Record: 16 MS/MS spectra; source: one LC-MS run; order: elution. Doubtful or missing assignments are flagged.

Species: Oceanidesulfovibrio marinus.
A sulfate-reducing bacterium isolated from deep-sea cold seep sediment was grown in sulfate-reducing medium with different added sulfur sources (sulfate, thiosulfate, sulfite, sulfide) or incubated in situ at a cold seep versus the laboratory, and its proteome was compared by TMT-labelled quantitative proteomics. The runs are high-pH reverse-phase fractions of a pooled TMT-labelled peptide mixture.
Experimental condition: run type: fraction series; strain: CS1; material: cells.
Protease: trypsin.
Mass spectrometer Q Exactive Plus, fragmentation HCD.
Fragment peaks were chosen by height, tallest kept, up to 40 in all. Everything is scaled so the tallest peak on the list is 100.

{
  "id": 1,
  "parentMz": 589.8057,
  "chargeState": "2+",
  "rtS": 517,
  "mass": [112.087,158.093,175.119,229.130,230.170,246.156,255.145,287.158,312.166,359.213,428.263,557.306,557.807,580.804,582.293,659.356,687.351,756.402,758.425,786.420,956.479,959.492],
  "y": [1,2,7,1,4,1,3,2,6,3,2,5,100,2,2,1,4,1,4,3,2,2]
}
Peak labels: {"R-NH3 immonium": 112.087, "y1-NH3": 158.093, "y1": 175.119, "y2-NH3": 229.130, "intact tag": 230.170, "y2": 246.156, "b1": 359.213, "y4-CH4SO": 428.263, "y5-CH4SO": 557.306, "p-CH4SO++": 557.807, "p-H2O++": 580.804, "a4": 659.356, "b4": 687.351, "y7-CH4SO": 756.402, "a5": 758.425, "b5": 786.420}
Interpretation: (tmt)-EAQEVM(ox)AR
Certainty: 90%
From protein: Small ribosomal subunit protein uS4 (rpsD, A0A6P1ZCP6)
Residues the ladder does not order: A2-E4

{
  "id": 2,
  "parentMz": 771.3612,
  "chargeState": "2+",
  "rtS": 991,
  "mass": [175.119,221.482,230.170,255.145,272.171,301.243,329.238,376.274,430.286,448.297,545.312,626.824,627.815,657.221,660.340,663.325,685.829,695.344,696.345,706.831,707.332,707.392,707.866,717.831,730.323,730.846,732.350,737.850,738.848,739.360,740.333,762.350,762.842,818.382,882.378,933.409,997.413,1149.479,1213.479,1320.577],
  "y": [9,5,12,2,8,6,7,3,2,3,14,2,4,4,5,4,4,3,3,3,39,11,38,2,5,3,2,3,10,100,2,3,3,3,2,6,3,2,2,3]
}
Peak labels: {"y1": 175.119, "intact tag": 230.170, "a1": 301.243, "b1": 329.238, "b2": 430.286, "b3": 545.312, "b4": 660.340, "p-CH4SO++": 739.360, "p-H2O++": 762.350, "p-NH3++": 762.842, "y7-CH4SO": 818.382, "y7": 882.378, "y8-CH4SO": 933.409, "y8": 997.413, "y10-CH4SO": 1149.479, "y10": 1213.479}
Interpretation: (tmt)-VTN(deam)DVSNEM(ox)MR
Certainty: 50%
Not ruled out: (tmt)-VTN(deam)DVSNEMM(ox)R 45%
From protein: DNA-directed RNA polymerase subunit beta' (rpoC, A0A6P1ZI03)

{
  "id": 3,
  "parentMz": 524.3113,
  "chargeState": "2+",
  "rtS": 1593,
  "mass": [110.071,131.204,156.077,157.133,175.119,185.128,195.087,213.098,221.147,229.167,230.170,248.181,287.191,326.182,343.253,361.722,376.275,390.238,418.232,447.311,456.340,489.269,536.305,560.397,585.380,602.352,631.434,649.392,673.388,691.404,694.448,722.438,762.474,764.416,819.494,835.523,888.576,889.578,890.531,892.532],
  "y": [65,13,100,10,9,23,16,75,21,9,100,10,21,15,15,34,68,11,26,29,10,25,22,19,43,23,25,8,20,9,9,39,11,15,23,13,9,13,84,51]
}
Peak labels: {"H immonium": 110.071, "y1": 156.077, "y2-H2O": 195.087, "y2": 213.098, "intact tag": 230.170, "y3": 326.182, "b1": 343.253, "b4++": 361.722, "b2": 456.340, "b3": 585.380, "a4": 694.448, "b4": 722.438, "b5": 835.523}
Interpretation: (tmt)-LLEHLGH
Certainty: 99%
From protein: Protein RecA (recA, A0ABX6NL52)
Residues the ladder does not order: none

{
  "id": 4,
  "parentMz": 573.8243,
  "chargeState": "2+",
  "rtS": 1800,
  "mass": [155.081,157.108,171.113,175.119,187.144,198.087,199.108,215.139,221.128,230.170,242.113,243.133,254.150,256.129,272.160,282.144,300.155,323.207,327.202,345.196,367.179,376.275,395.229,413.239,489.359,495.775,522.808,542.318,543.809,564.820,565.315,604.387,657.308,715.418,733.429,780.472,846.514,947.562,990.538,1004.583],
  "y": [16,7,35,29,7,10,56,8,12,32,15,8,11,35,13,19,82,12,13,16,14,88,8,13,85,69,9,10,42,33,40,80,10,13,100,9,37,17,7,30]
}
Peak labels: none made
Interpretation: no peptide assigned

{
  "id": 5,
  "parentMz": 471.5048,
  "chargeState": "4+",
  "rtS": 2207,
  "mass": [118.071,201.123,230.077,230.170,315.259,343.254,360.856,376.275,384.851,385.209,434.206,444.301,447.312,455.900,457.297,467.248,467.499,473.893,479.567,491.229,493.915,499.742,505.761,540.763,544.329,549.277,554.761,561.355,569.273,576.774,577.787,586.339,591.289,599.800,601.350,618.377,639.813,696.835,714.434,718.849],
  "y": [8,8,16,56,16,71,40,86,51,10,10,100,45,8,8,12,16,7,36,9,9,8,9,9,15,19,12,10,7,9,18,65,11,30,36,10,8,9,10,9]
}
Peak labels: {"internal VT": 201.123, "intact tag": 230.170, "a1": 315.259, "b1": 343.254, "y1": 376.275, "y6-NH3++": 434.206, "a2": 444.301, "y2": 447.312, "p-NH3++++": 467.248, "p-NH3++++ iso1": 467.499, "y7-NH3++": 491.229, "y7++": 499.742, "y8-NH3++": 540.763, "y3-NH3": 544.329, "y8++": 549.277, "y3": 561.355, "b3": 586.339, "y9-NH3++": 591.289, "y9++": 599.800, "y4-NH3": 601.350, "y4": 618.377, "y5-NH3": 714.434}
Interpretation: (tmt)-LENVTVNDLGNAK(tmt) + a calcium ion in place of two protons (+37.947 Da) (site open)
Certainty: 90%
From protein: Chaperonin GroEL (groL, A0A6P1ZMB9)

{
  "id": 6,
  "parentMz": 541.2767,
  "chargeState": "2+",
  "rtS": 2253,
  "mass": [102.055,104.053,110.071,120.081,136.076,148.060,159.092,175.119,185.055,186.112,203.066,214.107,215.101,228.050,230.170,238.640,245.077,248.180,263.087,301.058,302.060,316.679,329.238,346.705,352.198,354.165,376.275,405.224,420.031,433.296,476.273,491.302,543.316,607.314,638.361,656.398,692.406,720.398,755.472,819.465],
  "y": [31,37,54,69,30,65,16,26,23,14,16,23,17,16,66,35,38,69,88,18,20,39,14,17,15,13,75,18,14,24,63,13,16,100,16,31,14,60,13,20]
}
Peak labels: {"E immonium": 102.055, "M immonium": 104.053, "y1": 148.060, "intact tag": 230.170, "y2-H2O": 245.077, "y2": 263.087, "b1": 329.238, "b2": 476.273, "b3-CH4SO": 543.316, "b3": 607.314, "b4-CH4SO": 656.398, "a4": 692.406, "b4": 720.398, "b5-CH4SO": 755.472, "b5": 819.465}
Interpretation: (tmt)-VM(ox)MIVDE
Certainty: 99%
From protein: Transporter (DQK91_07560, A0A6P1ZIP5)
Residues the ladder does not order: none

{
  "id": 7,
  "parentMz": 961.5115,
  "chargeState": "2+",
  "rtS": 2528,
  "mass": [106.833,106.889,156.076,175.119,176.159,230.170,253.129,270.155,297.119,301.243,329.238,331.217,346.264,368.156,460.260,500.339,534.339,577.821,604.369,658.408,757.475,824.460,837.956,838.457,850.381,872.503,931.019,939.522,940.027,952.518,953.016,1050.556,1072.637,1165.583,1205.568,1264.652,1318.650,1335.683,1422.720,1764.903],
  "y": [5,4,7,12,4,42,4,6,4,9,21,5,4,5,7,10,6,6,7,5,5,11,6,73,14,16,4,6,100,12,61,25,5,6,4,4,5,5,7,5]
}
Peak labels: {"intact tag": 230.170, "b1": 331.217, "b2": 460.260, "y3": 604.369, "b12++": 838.457, "b6": 850.381, "y8": 1072.637, "b10": 1205.568, "b11": 1318.650}
Interpretation: (tmt)-TEGSMDAGNLLK(tmt)PM
Certainty: 85%
From protein: Chaperone protein ClpB (clpB, A0ABX6NDD3)
Residues the ladder does not order: G3-D6, A7-L10, P13-M14

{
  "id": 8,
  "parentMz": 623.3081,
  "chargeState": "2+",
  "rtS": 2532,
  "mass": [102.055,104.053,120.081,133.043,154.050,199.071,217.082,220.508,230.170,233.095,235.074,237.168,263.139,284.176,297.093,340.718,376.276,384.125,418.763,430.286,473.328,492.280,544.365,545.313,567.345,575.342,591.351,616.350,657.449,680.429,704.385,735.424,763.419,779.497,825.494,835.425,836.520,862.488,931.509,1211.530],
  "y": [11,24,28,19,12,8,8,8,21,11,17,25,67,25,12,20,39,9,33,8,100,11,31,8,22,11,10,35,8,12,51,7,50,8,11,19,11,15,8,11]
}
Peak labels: {"E immonium": 102.055, "M immonium": 104.053, "F immonium": 120.081, "intact tag": 230.170, "y2-CH4SO": 233.095, "y2": 297.093, "y3": 384.125, "b3": 545.313, "b4": 616.350, "a5": 735.424, "b5": 763.419, "b6": 862.488, "b7-H2O": 931.509}
Interpretation: (tmt)-VSEAFVSM(ox)M
Certainty: 70%
Not ruled out: (tmt)-VSEAFVSMM(ox) 25%
From protein: ABC transporter substrate-binding protein (DQK91_19555, A0A6P1ZEQ2)

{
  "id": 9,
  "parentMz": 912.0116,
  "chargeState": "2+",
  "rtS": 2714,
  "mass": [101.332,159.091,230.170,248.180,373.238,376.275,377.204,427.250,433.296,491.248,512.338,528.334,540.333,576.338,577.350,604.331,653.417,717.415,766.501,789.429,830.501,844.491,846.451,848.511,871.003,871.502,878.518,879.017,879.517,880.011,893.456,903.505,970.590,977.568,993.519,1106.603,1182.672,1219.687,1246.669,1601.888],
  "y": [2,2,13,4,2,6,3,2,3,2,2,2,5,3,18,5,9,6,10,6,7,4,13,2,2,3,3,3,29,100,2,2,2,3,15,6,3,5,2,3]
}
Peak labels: {"intact tag": 230.170, "y1": 376.275, "b1": 377.204, "b2-CH4SO": 427.250, "y2": 433.296, "b2": 491.248, "b3-CH4SO": 540.333, "a3": 576.338, "y4": 577.350, "b3": 604.331, "b4-CH4SO": 653.417, "b4": 717.415, "b5-CH4SO": 766.501, "y6": 789.429, "b5": 830.501, "y7": 846.451, "p-CH4SO++": 880.011, "b7-CH4SO": 970.590, "b6": 977.568, "y8": 993.519, "y9": 1106.603, "b9-CH4SO": 1182.672, "y10": 1219.687, "b9": 1246.669}
Interpretation: (tmt)-M(ox)NILIFGPN(deam)GSGK(tmt)
Certainty: 99%
From protein: Adenylate kinase (adk, A0A6P1ZIH6)
Residues the ladder does not order: P8-N9, G10-S11

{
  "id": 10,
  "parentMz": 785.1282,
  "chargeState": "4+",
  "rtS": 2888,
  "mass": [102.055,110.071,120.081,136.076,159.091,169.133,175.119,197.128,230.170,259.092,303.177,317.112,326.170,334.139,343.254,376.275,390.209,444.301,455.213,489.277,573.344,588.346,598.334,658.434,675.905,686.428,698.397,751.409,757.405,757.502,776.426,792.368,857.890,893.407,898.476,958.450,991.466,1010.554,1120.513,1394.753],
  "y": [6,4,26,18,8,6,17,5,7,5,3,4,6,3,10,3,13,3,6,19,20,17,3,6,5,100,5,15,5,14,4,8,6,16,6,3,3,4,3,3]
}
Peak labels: {"E immonium": 102.055, "H immonium": 110.071, "F immonium": 120.081, "Y immonium": 136.076, "internal PV-CO": 169.133, "y1": 175.119, "internal PV": 197.128, "internal EE": 259.092, "y2": 303.177, "internal PVE": 326.170, "y3": 390.209, "internal PVEE": 455.213, "y4": 489.277, "y5": 588.346, "b5": 598.334, "y6": 751.409, "b14++": 792.368, "b15++": 857.890, "b16++": 893.407, "y7": 898.476, "b18++": 991.466, "b20++": 1120.513}
Interpretation: LVFTHPFEAGHTMDMAPVEEFYVVSQR
Certainty: 90%
From protein: DUF4198 domain-containing protein (DQK91_18590, A0A6P1ZCS2)
Residues the ladder does not order: L1-H5, P6-D14, P17-V18

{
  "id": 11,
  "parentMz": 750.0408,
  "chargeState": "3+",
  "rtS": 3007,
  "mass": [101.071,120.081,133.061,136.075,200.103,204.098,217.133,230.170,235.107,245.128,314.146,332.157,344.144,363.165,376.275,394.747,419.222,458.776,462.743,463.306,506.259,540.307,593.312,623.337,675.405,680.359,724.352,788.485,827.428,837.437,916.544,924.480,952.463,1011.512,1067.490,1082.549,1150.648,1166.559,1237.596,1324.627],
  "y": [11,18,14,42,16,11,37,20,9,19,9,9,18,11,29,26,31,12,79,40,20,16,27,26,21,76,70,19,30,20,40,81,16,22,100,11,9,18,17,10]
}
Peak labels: {"F immonium": 120.081, "internal PF-CO": 217.133, "intact tag": 230.170, "internal PF": 245.128, "internal SPF": 332.157, "internal IDD": 344.144, "y1": 376.275, "y6++": 462.743, "y2": 463.306, "y7++": 506.259, "b3": 593.312, "y3": 623.337, "y4": 680.359, "b4": 724.352, "y5": 827.428, "b5": 837.437, "y6": 924.480, "b6": 952.463, "y7": 1011.512, "b7": 1067.490, "y8": 1082.549, "b8": 1166.559, "b9": 1237.596, "b10": 1324.627}
Interpretation: (tmt)-SFEMIDDVASPFGC(cam)SK(tmt)
Certainty: 99%
Residues the ladder does not order: S1-E3

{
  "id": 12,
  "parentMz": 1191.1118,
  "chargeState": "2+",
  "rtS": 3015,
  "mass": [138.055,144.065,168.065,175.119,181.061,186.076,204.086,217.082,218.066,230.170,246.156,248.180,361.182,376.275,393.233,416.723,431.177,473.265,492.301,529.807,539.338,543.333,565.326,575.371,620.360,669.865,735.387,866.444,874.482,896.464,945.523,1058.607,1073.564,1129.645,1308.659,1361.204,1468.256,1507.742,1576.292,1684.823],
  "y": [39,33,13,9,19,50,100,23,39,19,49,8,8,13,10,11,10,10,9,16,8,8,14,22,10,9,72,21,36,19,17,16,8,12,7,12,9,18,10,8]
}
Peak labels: {"intact tag": 230.170, "y1": 376.275, "b3": 543.333, "y3": 575.371, "y6": 874.482, "b7": 1073.564, "y10": 1308.659, "b11": 1507.742}
Interpretation: (tmt)-DVVWMNVPSIDPSDAQK(tmt) and a sodium ion in place of a proton (+21.982 Da), position not fixed by the fragments
Certainty: 40%

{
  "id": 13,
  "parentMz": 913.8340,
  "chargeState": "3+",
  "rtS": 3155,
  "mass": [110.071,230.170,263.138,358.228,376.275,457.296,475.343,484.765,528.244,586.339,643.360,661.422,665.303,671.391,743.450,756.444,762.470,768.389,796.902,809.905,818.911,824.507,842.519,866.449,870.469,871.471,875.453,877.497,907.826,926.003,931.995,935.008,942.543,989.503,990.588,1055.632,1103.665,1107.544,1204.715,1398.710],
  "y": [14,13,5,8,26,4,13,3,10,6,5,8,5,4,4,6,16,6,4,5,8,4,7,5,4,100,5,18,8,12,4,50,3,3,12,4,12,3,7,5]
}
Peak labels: {"H immonium": 110.071, "intact tag": 230.170, "b1": 358.228, "y1": 376.275, "b2": 457.296, "y2": 475.343, "internal PPFAD": 528.244, "b3": 586.339, "b4": 643.360, "y3": 661.422, "internal PPFADH": 665.303, "y9++": 671.391, "b5": 756.444, "y4": 762.470, "b12++": 768.389, "b13-H2O++": 809.905, "b13++": 818.911, "b14-H2O++": 866.449, "b6": 871.471, "b14++": 875.453, "y5": 877.497, "p-H2O+++": 907.826, "y14-H2O++": 926.003, "b15++": 931.995, "y14++": 935.008, "b16++": 989.503, "y6": 990.588, "y7": 1103.665, "y8": 1204.715, "b11": 1398.710}
Interpretation: (tmt)-QVQ(deam)GIDPPFADHTLIDTWVK(tmt)
Certainty: 99%
From protein: Uncharacterized protein (DQK91_06495, A0A6P1ZLJ5)
Residues the ladder does not order: P7-D11

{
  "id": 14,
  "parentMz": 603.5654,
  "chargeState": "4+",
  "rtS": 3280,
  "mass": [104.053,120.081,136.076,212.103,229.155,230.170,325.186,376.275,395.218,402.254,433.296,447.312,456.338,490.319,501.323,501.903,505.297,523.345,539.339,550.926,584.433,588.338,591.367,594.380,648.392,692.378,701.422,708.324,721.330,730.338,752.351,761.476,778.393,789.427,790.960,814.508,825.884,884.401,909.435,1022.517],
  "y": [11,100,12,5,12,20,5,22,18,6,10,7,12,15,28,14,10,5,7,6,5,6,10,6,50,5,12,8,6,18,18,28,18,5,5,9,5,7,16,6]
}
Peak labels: {"F immonium": 120.081, "Y immonium": 136.076, "intact tag": 230.170, "y1": 376.275, "b2": 402.254, "b3": 501.323, "y2": 539.339, "b4": 648.392, "y11++": 752.351, "b5": 761.476, "y12++": 825.884}
Interpretation: (tmt)-ATVFIFPDLNTGNNTYK(tmt) and a calcium ion in place of two protons (+37.947 Da), position not fixed by the fragments
Certainty: 40%

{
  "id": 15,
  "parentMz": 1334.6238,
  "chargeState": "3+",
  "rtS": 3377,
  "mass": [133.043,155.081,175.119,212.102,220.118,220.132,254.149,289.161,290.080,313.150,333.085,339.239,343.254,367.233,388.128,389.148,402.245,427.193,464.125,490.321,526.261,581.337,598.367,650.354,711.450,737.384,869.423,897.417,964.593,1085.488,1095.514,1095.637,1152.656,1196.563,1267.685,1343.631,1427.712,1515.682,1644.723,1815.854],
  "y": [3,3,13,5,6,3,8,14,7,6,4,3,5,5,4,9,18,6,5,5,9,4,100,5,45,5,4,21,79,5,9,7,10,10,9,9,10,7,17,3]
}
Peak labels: {"C(cam) immonium": 133.043, "internal PG": 155.081, "y1": 175.119, "internal PN": 212.102, "internal PGV": 254.149, "y2": 289.161, "internal C(cam)E": 290.080, "internal PNT": 313.150, "b1": 343.254, "internal PGVL": 367.233, "internal VC(cam)E": 389.148, "y3": 402.245, "internal PNTN": 427.193, "b2": 490.321, "internal PNTNV": 526.261, "y5-NH3": 581.337, "y5": 598.367, "b3": 650.354, "y6": 711.450, "b4": 737.384, "a5": 869.423, "b5": 897.417, "y9": 964.593, "b7": 1095.514, "b8": 1196.563, "b9": 1343.631, "b11": 1515.682, "b12": 1644.723}
Interpretation: (tmt)-LFC(cam)SC(cam)PTTFGDEPNTNVC(cam)EVC(cam)NGM(ox)PGVLPVLNR isolated at M+2
Certainty: 55%
Not ruled out: (tmt)-LFC(cam)SC(cam)PTTFGDEP(ox)NTNVC(cam)EVC(cam)NGMPGVLPVLNR isolated at M+2 40%
From protein: Aspartyl/glutamyl-tRNA(Asn/Gln) amidotransferase subunit B (gatB, A0A6P1ZJX9)

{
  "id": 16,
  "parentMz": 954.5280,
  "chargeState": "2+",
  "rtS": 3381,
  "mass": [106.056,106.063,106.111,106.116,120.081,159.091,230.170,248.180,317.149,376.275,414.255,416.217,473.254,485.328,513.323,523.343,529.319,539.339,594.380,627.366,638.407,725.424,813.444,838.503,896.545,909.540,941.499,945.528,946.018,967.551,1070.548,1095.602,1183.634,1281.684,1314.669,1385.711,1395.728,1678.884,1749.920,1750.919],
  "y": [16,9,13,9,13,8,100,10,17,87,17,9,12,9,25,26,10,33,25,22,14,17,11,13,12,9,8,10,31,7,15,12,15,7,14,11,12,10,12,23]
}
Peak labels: {"F immonium": 120.081, "W immonium": 159.091, "intact tag": 230.170, "y1": 376.275, "b2": 414.255, "a3": 485.328, "b3": 513.323, "y2": 523.343, "y3": 594.380, "b4": 627.366, "y4": 725.424, "b5": 813.444, "y5": 838.503, "b6": 941.499, "p-H2O++": 945.528, "p-NH3++": 946.018, "y6": 967.551, "b7": 1070.548, "y7": 1095.602, "b8": 1183.634, "y8": 1281.684, "b9": 1314.669, "b10": 1385.711, "y9": 1395.728}
Interpretation: (tmt)-PSVNWQELMAFK(tmt)
Certainty: 99%
Residues the ladder does not order: P1-S2